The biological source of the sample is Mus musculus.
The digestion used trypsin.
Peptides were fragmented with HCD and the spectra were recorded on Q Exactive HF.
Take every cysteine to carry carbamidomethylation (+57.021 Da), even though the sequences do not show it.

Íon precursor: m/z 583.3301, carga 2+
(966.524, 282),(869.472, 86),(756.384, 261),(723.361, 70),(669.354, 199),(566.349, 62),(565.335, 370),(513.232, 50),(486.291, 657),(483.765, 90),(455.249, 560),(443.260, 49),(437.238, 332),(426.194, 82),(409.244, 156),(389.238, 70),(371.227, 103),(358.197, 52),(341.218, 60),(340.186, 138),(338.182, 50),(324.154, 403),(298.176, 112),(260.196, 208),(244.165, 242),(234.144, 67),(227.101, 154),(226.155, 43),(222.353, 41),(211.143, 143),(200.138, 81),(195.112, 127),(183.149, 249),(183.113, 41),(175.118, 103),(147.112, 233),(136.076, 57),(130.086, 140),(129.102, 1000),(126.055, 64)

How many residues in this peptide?
11 amino acid residues.

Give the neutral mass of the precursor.
The expression (m/z − 1.00728) × 2 evaluates to 1164.646 Da.

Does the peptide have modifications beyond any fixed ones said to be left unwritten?
None to report.

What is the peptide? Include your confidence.
AKPLSPEAQPK (confidence 99%)

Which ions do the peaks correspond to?
147.11 y1, 244.17 y2, 443.26 y4, 669.35 y6, 756.38 y7, 869.47 y8, 966.52 y9, 483.77 y9^2+, 200.14 b2, 129.10 y1-18, 130.09 y1-17, 226.16 y2-18, 183.11 b2-17, 298.18 int(PLS), 426.19 int(PEAQ)

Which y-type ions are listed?
y1, y2, y4, y6, y7, y8 and y9.

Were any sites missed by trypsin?
No missed cleavages.

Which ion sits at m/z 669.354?
The ion observed at m/z 669.354 is y6. It represents the last 6 residues (PEAQPK), charge 1+.